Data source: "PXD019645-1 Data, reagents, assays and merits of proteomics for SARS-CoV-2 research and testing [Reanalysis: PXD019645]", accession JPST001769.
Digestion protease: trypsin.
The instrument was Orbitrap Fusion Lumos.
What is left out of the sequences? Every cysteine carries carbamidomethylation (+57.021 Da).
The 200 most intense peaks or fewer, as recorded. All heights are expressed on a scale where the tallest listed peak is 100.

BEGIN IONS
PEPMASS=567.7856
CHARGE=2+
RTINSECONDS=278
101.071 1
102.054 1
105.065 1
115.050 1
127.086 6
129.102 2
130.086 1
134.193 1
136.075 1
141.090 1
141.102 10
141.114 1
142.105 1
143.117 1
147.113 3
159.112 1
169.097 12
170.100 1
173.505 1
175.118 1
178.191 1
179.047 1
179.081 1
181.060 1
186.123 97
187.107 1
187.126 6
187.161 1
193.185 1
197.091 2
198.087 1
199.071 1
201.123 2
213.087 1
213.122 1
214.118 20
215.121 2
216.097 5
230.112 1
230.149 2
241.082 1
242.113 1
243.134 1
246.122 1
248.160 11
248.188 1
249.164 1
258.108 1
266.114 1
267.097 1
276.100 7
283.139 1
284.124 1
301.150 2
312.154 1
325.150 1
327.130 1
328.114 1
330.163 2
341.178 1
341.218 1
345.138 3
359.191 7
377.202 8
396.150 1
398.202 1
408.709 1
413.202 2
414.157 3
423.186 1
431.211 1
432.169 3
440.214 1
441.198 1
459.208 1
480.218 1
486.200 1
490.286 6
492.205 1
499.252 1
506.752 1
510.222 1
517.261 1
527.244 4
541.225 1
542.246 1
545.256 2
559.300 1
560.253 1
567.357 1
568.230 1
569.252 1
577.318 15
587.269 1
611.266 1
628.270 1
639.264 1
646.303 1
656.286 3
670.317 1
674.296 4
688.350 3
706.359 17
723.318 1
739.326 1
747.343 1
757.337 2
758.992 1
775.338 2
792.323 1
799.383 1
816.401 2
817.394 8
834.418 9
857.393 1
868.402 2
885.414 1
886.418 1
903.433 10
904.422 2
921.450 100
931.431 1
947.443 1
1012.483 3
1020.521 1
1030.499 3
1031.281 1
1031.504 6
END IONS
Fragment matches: 101.071 is immonium Q; 102.054 is immonium E; 129.102 is y1-H2O+; 130.086 is y1-NH3+; 147.113 is y1+; 159.112 is VS-CO internal; 169.097 is VS-H2O internal; 170.100 is VS-H2O internal isotope; 186.123 is a2+; 187.107 is VS internal; 187.126 is a2+ isotope; 197.091 is b2-NH3+; 198.087 is SQ-H2O internal; 201.123 is SL internal; 214.118 is b2+; 215.121 is b2+ isotope; 216.097 is SQ internal; 230.112 is QE-CO internal; 230.149 is y2-H2O+; 243.134 is LE internal; 248.160 is y2+; 249.164 is y2+ isotope; 258.108 is QE internal; 283.139 is b3-H2O+; 284.124 is b3-NH3+; 301.150 is b3+; 312.154 is ESL-H2O internal; 327.130 is SQE-H2O internal; 330.163 is ESL internal; 345.138 is SQE internal; 359.191 is y3-H2O+; 377.202 is y3+; 408.709 is y7-H2O++; 431.211 is SLET internal; 432.169 is SQES internal; 459.208 is ESLE internal; 490.286 is y4+; 541.225 is b5-NH3+; 577.318 is y5+; 688.350 is y6-H2O+; 706.359 is y6+; 816.401 is y7-H2O+; 817.394 is y7-NH3+; 834.418 is y7+; 903.433 is y8-H2O+; 904.422 is y8-NH3+; 921.450 is y8+; 1020.521 is y9+
Potential peptides: {"NVSQESLETK": "almost certain, 99%"}
Modified residues: none
Formula: C46H79N13O20
Mass error: +0.2 ppm
Matched intensity: 78%
Bonds covered: 9 of 9
Measured neutral mass: 1133.557 Da